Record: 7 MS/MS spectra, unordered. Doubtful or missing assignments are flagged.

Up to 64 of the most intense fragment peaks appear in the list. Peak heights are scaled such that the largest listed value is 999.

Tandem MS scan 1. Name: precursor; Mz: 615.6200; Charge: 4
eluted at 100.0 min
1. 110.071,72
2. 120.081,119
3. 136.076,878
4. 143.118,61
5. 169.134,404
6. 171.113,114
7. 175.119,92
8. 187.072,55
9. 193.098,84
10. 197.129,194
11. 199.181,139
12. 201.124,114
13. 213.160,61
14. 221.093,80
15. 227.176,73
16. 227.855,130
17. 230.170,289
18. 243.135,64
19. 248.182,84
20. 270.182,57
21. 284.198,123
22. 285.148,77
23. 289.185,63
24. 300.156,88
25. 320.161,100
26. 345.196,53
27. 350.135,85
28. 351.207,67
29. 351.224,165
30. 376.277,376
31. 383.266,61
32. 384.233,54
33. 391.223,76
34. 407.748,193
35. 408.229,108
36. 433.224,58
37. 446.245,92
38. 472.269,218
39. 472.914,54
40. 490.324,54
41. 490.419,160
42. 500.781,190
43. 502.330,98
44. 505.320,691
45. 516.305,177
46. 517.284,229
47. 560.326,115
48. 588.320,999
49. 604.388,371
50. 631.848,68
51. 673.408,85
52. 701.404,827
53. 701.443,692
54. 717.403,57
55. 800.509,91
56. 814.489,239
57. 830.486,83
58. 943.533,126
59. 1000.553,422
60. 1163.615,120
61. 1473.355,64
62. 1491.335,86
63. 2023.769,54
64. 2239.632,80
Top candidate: [TMT6plex]-DTAALLEGYVLIGLVPVEK[TMT6plex] via the M+1 peak
Match confidence: very high
Elemental formula: C109[13C]8H194N22[15N]2O32
What each peak is:
1. 110.071,72 "?"
2. 120.081,119 "?"
3. 136.076,878 "Y immonium"
4. 143.118,61 "int. IG-CO"
5. 169.134,404 "int. VP-CO"
6. 171.113,114 "int. IG"
7. 175.119,92 "?"
8. 187.072,55 "int. EG"
9. 193.098,84 "int. GY-CO"
10. 197.129,194 "int. VP"
11. 199.181,139 "int. LL-CO"
12. 201.124,114 "?"
13. 213.160,61 "int. VL"
14. 221.093,80 "int. GY"
15. 227.176,73 "int. LL"
16. 227.855,130 "?"
17. 230.170,289 "intact tag"
18. 243.135,64 "int. LE"
19. 248.182,84 "?"
20. 270.182,57 "int. GLV"
21. 284.198,123 "int. LIG"
22. 285.148,77 "?"
23. 289.185,63 "?"
24. 300.156,88 "int. LEG"
25. 320.161,100 "int. GYV"
26. 345.196,53 "b1"
27. 350.135,85 "int. EGY"
28. 351.207,67 "?"
29. 351.224,165 "y4 2+"
30. 376.277,376 "y1"
31. 383.266,61 "int. VLIG"
32. 384.233,54 "?"
33. 391.223,76 "?"
34. 407.748,193 "?"
35. 408.229,108 "?"
36. 433.224,58 "?"
37. 446.245,92 "b2"
38. 472.269,218 "?"
39. 472.914,54 "?"
40. 490.324,54 "?"
41. 490.419,160 "?"
42. 500.781,190 "?"
43. 502.330,98 "?"
44. 505.320,691 "y2"
45. 516.305,177 "?"
46. 517.284,229 "b3"
47. 560.326,115 "a4"
48. 588.320,999 "b4"
49. 604.388,371 "y3"
50. 631.848,68 "?"
51. 673.408,85 "a5"
52. 701.404,827 "b5"
53. 701.443,692 "y4"
54. 717.403,57 "?"
55. 800.509,91 "y5"
56. 814.489,239 "b6"
57. 830.486,83 "?"
58. 943.533,126 "b7"
59. 1000.553,422 "b8"
60. 1163.615,120 "b9"
61. 1473.355,64 "?"
62. 1491.335,86 "?"
63. 2023.769,54 "?"
64. 2239.632,80 "?"

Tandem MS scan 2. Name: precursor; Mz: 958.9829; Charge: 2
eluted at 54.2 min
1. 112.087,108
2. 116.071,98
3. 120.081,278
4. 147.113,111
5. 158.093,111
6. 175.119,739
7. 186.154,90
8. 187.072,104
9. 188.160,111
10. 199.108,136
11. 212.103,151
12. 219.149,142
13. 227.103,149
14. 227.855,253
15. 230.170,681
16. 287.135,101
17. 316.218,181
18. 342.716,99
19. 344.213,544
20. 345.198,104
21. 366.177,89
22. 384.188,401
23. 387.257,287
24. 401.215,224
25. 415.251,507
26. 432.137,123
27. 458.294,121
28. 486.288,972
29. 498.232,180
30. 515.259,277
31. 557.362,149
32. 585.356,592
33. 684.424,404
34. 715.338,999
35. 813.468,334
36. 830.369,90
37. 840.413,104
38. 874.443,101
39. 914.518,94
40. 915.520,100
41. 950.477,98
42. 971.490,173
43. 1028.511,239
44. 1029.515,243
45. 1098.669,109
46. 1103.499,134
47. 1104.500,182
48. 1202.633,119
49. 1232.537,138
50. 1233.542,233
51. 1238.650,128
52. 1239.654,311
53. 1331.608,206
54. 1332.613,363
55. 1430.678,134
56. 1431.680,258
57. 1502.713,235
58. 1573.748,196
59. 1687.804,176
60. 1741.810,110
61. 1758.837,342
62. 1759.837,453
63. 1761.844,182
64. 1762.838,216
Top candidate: [TMT6plex]-NAAVVETTADAENPER via the M+1 peak
Match confidence: very high
Elemental formula: C76[13C]4H131N22[15N]O31
What each peak is:
1. 112.087,108 "R-NH3 immonium"
2. 116.071,98 "?"
3. 120.081,278 "?"
4. 147.113,111 "?"
5. 158.093,111 "y1-NH3"
6. 175.119,739 "y1"
7. 186.154,90 "?"
8. 187.072,104 "int. AD"
9. 188.160,111 "?"
10. 199.108,136 "int. PE-CO"
11. 212.103,151 "int. NP"
12. 219.149,142 "?"
13. 227.103,149 "int. PE"
14. 227.855,253 "?"
15. 230.170,681 "intact tag"
16. 287.135,101 "y2-NH3"
17. 316.218,181 "a1"
18. 342.716,99 "?"
19. 344.213,544 "b1"
20. 345.198,104 "?"
21. 366.177,89 "?"
22. 384.188,401 "y3-NH3"
23. 387.257,287 "a2"
24. 401.215,224 "y3"
25. 415.251,507 "b2"
26. 432.137,123 "?"
27. 458.294,121 "a3"
28. 486.288,972 "b3"
29. 498.232,180 "y4-NH3"
30. 515.259,277 "y4"
31. 557.362,149 "a4"
32. 585.356,592 "b4"
33. 684.424,404 "b5"
34. 715.338,999 "y6"
35. 813.468,334 "b6"
36. 830.369,90 "y7"
37. 840.413,104 "?"
38. 874.443,101 "?"
39. 914.518,94 "b7"
40. 915.520,100 "b7 13C"
41. 950.477,98 "?"
42. 971.490,173 "?"
43. 1028.511,239 "?"
44. 1029.515,243 "?"
45. 1098.669,109 "?"
46. 1103.499,134 "y10"
47. 1104.500,182 "y10 13C"
48. 1202.633,119 "?"
49. 1232.537,138 "y11"
50. 1233.542,233 "y11 13C"
51. 1238.650,128 "?"
52. 1239.654,311 "?"
53. 1331.608,206 "y12"
54. 1332.613,363 "y12 13C"
55. 1430.678,134 "y13"
56. 1431.680,258 "y13 13C"
57. 1502.713,235 "?"
58. 1573.748,196 "?"
59. 1687.804,176 "?"
60. 1741.810,110 "?"
61. 1758.837,342 "?"
62. 1759.837,453 "?"
63. 1761.844,182 "?"
64. 1762.838,216 "?"

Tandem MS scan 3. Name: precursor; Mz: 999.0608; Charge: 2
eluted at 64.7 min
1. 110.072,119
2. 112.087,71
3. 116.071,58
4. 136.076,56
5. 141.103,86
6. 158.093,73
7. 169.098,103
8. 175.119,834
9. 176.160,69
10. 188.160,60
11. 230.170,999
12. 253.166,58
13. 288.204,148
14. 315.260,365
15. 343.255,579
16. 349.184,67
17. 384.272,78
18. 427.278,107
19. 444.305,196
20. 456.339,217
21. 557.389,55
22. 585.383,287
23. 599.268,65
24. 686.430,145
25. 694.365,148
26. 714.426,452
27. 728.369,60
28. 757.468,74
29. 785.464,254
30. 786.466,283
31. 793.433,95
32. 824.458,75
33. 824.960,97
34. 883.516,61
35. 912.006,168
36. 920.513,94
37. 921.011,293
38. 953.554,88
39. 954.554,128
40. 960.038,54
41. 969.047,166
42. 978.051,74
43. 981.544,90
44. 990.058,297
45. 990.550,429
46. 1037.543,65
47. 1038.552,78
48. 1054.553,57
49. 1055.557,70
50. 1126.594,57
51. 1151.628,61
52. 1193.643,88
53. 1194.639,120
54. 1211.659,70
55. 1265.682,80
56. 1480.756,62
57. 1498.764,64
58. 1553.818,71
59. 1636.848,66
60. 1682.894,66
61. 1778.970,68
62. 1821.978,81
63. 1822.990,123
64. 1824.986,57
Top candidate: [TMT6plex]-IIEEAPAPGLSEDLRR via the M+2 peak
Match confidence: very high
Elemental formula: C84[13C]4H148N23[15N]O28
Protein: GM14617p (Mccc1, Q9V9T5)
What each peak is:
1. 110.072,119 "?"
2. 112.087,71 "R-NH3 immonium"
3. 116.071,58 "?"
4. 136.076,56 "?"
5. 141.103,86 "?"
6. 158.093,73 "y1-NH3"
7. 169.098,103 "?"
8. 175.119,834 "y1"
9. 176.160,69 "?"
10. 188.160,60 "?"
11. 230.170,999 "intact tag"
12. 253.166,58 "?"
13. 288.204,148 "?"
14. 315.260,365 "a1"
15. 343.255,579 "b1"
16. 349.184,67 "?"
17. 384.272,78 "?"
18. 427.278,107 "y3-NH3"
19. 444.305,196 "y3"
20. 456.339,217 "b2"
21. 557.389,55 "a3"
22. 585.383,287 "b3"
23. 599.268,65 "int. PGLSED"
24. 686.430,145 "a4"
25. 694.365,148 "?"
26. 714.426,452 "b4"
27. 728.369,60 "?"
28. 757.468,74 "a5"
29. 785.464,254 "b5"
30. 786.466,283 "b5 13C"
31. 793.433,95 "?"
32. 824.458,75 "?"
33. 824.960,97 "?"
34. 883.516,61 "?"
35. 912.006,168 "?"
36. 920.513,94 "?"
37. 921.011,293 "?"
38. 953.554,88 "b7"
39. 954.554,128 "b7 13C"
40. 960.038,54 "?"
41. 969.047,166 "?"
42. 978.051,74 "?"
43. 981.544,90 "?"
44. 990.058,297 "?"
45. 990.550,429 "?"
46. 1037.543,65 "?"
47. 1038.552,78 "?"
48. 1054.553,57 "?"
49. 1055.557,70 "?"
50. 1126.594,57 "?"
51. 1151.628,61 "?"
52. 1193.643,88 "?"
53. 1194.639,120 "?"
54. 1211.659,70 "?"
55. 1265.682,80 "?"
56. 1480.756,62 "?"
57. 1498.764,64 "?"
58. 1553.818,71 "?"
59. 1636.848,66 "?"
60. 1682.894,66 "?"
61. 1778.970,68 "?"
62. 1821.978,81 "?"
63. 1822.990,123 "?"
64. 1824.986,57 "?"

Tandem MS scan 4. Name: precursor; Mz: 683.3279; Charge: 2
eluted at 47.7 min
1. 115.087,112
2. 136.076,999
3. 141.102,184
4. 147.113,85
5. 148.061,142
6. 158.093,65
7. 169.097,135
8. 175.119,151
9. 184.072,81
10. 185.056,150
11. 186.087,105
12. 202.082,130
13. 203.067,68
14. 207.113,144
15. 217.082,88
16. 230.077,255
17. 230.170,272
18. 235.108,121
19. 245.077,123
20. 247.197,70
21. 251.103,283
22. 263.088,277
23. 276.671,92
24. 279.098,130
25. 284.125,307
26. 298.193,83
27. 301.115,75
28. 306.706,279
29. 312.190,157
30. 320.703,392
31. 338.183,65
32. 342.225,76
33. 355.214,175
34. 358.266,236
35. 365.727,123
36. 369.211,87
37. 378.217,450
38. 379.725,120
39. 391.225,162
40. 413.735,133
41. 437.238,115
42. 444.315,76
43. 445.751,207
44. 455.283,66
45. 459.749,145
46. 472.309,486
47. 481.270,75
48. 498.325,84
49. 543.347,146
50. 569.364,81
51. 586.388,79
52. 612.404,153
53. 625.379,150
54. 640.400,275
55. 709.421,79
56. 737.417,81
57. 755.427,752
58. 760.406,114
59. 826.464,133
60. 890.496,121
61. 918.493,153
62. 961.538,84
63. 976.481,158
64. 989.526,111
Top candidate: K[TMT6plex]NPADYANDE
Match confidence: high
Other contenders: [TMT6plex]-KNPADYANDE [very low]
Elemental formula: C55[13C]4H89N14[15N]O22
Protein: Cytochrome b-c1 complex subunit 8 (UQCR-Q, Q9VVH5)
What each peak is, assuming the first:
1. 115.087,112 "?"
2. 136.076,999 "Y immonium"
3. 141.102,184 "?"
4. 147.113,85 "?"
5. 148.061,142 "y1"
6. 158.093,65 "?"
7. 169.097,135 "?"
8. 175.119,151 "?"
9. 184.072,81 "?"
10. 185.056,150 "?"
11. 186.087,105 "?"
12. 202.082,130 "?"
13. 203.067,68 "?"
14. 207.113,144 "?"
15. 217.082,88 "?"
16. 230.077,255 "?"
17. 230.170,272 "intact tag"
18. 235.108,121 "?"
19. 245.077,123 "y2-H2O"
20. 247.197,70 "?"
21. 251.103,283 "?"
22. 263.088,277 "y2"
23. 276.671,92 "?"
24. 279.098,130 "?"
25. 284.125,307 "int. PAD"
26. 298.193,83 "?"
27. 301.115,75 "int. AND"
28. 306.706,279 "?"
29. 312.190,157 "?"
30. 320.703,392 "?"
31. 338.183,65 "?"
32. 342.225,76 "?"
33. 355.214,175 "?"
34. 358.266,236 "?"
35. 365.727,123 "?"
36. 369.211,87 "b5-H2O 2+"
37. 378.217,450 "b5 2+"
38. 379.725,120 "?"
39. 391.225,162 "?"
40. 413.735,133 "?"
41. 437.238,115 "?"
42. 444.315,76 "a2"
43. 445.751,207 "?"
44. 455.283,66 "b2-NH3"
45. 459.749,145 "b6 2+"
46. 472.309,486 "b2"
47. 481.270,75 "?"
48. 498.325,84 "?"
49. 543.347,146 "?"
50. 569.364,81 "b3"
51. 586.388,79 "?"
52. 612.404,153 "a4"
53. 625.379,150 "?"
54. 640.400,275 "b4"
55. 709.421,79 "?"
56. 737.417,81 "b5-H2O"
57. 755.427,752 "b5"
58. 760.406,114 "?"
59. 826.464,133 "?"
60. 890.496,121 "a6"
61. 918.493,153 "b6"
62. 961.538,84 "a7"
63. 976.481,158 "?"
64. 989.526,111 "b7"

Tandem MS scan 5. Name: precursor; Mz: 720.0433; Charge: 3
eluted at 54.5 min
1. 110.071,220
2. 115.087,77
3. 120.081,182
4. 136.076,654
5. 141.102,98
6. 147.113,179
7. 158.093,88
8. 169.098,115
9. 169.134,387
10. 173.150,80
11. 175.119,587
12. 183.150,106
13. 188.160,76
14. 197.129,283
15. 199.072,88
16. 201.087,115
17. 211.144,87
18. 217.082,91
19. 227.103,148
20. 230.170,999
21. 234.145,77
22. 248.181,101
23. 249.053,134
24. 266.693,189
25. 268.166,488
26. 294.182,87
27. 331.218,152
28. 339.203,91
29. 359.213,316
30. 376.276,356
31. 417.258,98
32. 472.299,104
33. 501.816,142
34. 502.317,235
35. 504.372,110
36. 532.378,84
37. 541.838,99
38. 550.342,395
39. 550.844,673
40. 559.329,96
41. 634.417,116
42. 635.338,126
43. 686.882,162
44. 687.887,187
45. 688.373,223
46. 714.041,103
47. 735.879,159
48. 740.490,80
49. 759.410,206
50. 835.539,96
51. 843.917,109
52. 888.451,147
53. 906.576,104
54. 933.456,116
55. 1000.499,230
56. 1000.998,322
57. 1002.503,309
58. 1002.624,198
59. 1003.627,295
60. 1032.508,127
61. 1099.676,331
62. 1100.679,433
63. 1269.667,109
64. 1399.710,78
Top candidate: [TMT6plex]-EISEAESGYETAEK[TMT6plex]R via the M+1 peak
Match confidence: very high
Elemental formula: C86[13C]8H151N21[15N]2O34
Protein: Short stop, isoform H (shot, A1Z9J3)
What each peak is:
1. 110.071,220 "?"
2. 115.087,77 "?"
3. 120.081,182 "?"
4. 136.076,654 "Y immonium"
5. 141.102,98 "?"
6. 147.113,179 "?"
7. 158.093,88 "y1-NH3"
8. 169.098,115 "?"
9. 169.134,387 "?"
10. 173.150,80 "?"
11. 175.119,587 "y1"
12. 183.150,106 "?"
13. 188.160,76 "?"
14. 197.129,283 "?"
15. 199.072,88 "?"
16. 201.087,115 "?"
17. 211.144,87 "?"
18. 217.082,91 "?"
19. 227.103,148 "?"
20. 230.170,999 "intact tag"
21. 234.145,77 "?"
22. 248.181,101 "?"
23. 249.053,134 "?"
24. 266.693,189 "y2 2+"
25. 268.166,488 "?"
26. 294.182,87 "?"
27. 331.218,152 "y3 2+"
28. 339.203,91 "?"
29. 359.213,316 "b1"
30. 376.276,356 "?"
31. 417.258,98 "y5 2+"
32. 472.299,104 "b2"
33. 501.816,142 "?"
34. 502.317,235 "?"
35. 504.372,110 "?"
36. 532.378,84 "y2"
37. 541.838,99 "?"
38. 550.342,395 "?"
39. 550.844,673 "?"
40. 559.329,96 "b3"
41. 634.417,116 "?"
42. 635.338,126 "y9 2+"
43. 686.882,162 "?"
44. 687.887,187 "?"
45. 688.373,223 "b4"
46. 714.041,103 "?"
47. 735.879,159 "?"
48. 740.490,80 "?"
49. 759.410,206 "b5"
50. 835.539,96 "?"
51. 843.917,109 "?"
52. 888.451,147 "b6"
53. 906.576,104 "?"
54. 933.456,116 "?"
55. 1000.499,230 "?"
56. 1000.998,322 "?"
57. 1002.503,309 "?"
58. 1002.624,198 "?"
59. 1003.627,295 "?"
60. 1032.508,127 "b8"
61. 1099.676,331 "?"
62. 1100.679,433 "?"
63. 1269.667,109 "y9"
64. 1399.710,78 "?"

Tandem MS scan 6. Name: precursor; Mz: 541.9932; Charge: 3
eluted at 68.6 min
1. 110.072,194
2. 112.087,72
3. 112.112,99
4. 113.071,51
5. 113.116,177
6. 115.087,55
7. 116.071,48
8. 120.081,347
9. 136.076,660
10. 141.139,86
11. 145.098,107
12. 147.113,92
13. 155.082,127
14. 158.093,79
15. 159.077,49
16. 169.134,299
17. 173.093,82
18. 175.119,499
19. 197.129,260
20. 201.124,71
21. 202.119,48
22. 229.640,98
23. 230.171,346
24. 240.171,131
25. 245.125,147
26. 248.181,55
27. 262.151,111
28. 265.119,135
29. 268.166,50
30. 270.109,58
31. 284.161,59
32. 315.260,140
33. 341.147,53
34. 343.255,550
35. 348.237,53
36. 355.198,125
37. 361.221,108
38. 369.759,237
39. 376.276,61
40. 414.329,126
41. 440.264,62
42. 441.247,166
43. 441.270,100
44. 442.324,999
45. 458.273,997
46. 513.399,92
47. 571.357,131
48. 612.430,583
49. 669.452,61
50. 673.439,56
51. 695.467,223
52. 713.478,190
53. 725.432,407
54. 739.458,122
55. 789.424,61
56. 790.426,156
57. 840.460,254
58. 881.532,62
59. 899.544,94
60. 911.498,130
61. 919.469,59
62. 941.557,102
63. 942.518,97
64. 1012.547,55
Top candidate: unassigned

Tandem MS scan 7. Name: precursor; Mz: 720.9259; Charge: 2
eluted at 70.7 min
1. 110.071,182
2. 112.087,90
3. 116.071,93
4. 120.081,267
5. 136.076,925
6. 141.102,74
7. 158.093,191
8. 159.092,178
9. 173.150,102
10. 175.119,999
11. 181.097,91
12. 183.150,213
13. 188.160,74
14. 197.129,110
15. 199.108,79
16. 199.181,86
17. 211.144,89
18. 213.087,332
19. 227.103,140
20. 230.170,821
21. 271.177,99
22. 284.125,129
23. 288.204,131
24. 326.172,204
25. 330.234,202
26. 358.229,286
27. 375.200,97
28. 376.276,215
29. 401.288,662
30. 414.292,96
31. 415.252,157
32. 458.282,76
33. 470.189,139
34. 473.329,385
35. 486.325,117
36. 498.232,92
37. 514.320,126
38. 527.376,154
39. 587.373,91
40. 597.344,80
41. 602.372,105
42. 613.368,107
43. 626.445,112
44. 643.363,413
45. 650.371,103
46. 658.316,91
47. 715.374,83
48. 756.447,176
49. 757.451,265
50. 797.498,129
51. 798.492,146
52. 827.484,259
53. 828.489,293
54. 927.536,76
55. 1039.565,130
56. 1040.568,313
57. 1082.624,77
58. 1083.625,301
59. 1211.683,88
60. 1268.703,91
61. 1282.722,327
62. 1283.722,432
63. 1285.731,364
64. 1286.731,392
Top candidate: [TMT6plex]-QGVELAPDLLR via the M+1 peak
Match confidence: very high
Elemental formula: C61[13C]4H111N16[15N]O19
What each peak is:
1. 110.071,182 "?"
2. 112.087,90 "R-NH3 immonium"
3. 116.071,93 "?"
4. 120.081,267 "?"
5. 136.076,925 "?"
6. 141.102,74 "?"
7. 158.093,191 "y1-NH3"
8. 159.092,178 "?"
9. 173.150,102 "?"
10. 175.119,999 "y1"
11. 181.097,91 "?"
12. 183.150,213 "?"
13. 188.160,74 "?"
14. 197.129,110 "?"
15. 199.108,79 "?"
16. 199.181,86 "?"
17. 211.144,89 "?"
18. 213.087,332 "?"
19. 227.103,140 "?"
20. 230.170,821 "intact tag"
21. 271.177,99 "y2-NH3"
22. 284.125,129 "int. APD"
23. 288.204,131 "y2"
24. 326.172,204 "int. PDL"
25. 330.234,202 "a1"
26. 358.229,286 "b1"
27. 375.200,97 "?"
28. 376.276,215 "?"
29. 401.288,662 "y3"
30. 414.292,96 "?"
31. 415.252,157 "b2"
32. 458.282,76 "?"
33. 470.189,139 "?"
34. 473.329,385 "?"
35. 486.325,117 "a3"
36. 498.232,92 "?"
37. 514.320,126 "b3"
38. 527.376,154 "?"
39. 587.373,91 "?"
40. 597.344,80 "?"
41. 602.372,105 "?"
42. 613.368,107 "y5"
43. 626.445,112 "?"
44. 643.363,413 "b4"
45. 650.371,103 "?"
46. 658.316,91 "?"
47. 715.374,83 "?"
48. 756.447,176 "b5"
49. 757.451,265 "b5 13C"
50. 797.498,129 "?"
51. 798.492,146 "?"
52. 827.484,259 "b6"
53. 828.489,293 "b6 13C"
54. 927.536,76 "?"
55. 1039.565,130 "b8"
56. 1040.568,313 "b8 13C"
57. 1082.624,77 "y10"
58. 1083.625,301 "y10 13C"
59. 1211.683,88 "?"
60. 1268.703,91 "?"
61. 1282.722,327 "?"
62. 1283.722,432 "?"
63. 1285.731,364 "?"
64. 1286.731,392 "?"

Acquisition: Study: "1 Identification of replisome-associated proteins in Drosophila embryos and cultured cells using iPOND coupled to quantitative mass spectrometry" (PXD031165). The biological material was derived from Drosophila melanogaster. Experimental condition: extract: iPOND streptavidin pull-down of EdU-labelled nascent chromatin; multiplexed conditions: EdU pulse and thymidine chase replicates. Proteins were proteolysed with trypsin. Fragmentation was done with HCD.